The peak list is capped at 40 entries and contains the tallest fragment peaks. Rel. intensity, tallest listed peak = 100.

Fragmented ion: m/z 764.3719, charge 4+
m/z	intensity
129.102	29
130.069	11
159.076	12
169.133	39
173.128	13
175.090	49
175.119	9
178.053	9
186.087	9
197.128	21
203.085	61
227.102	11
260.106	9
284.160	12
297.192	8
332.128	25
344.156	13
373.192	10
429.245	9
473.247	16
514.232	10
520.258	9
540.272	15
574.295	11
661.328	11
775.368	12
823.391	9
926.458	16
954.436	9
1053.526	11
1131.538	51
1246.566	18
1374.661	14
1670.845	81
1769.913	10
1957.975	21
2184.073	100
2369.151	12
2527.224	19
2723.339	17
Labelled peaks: {"159.076": "SA internal", "169.133": "PV-CO internal", "175.090": "a2", "175.119": "y1", "186.087": "GQ internal", "197.128": "PV internal", "203.085": "b2", "227.102": "EP internal", "284.160": "PVS internal", "297.192": "PAK internal", "332.128": "b3", "344.156": "SAGQ internal", "473.247": "y5", "514.232": "PEGMV internal", "574.295": "y6", "661.328": "y7", "775.368": "y8", "1131.538": "y12", "1246.566": "y13", "1374.661": "y14", "1670.845": "y17", "1769.913": "y18", "1957.975": "y20", "2184.073": "y22", "2369.151": "y24", "2527.224": "y26", "2723.339": "y28"}
Ranked matches:
1. MAEPVSAGQPEGMVPAKKDPTSANSTGPSGR - 99%
Modified residues: none
Elemental formula: C126H208N38O46S2
Calculated mass: 3053.4546 Da
Intensity explained: 81%
Cleavages seen: 16 of 30
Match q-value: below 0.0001
Protein's organism: Rattus norvegicus

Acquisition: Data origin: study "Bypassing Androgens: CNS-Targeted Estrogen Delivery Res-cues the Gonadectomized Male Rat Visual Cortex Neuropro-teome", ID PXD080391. Taxon: Rattus norvegicus. Sample conditions: strain: Brown Norway; material: visual cortex. Protease for the digest: trypsin. Tandem mass spectra were obtained on Orbitrap Exploris 480.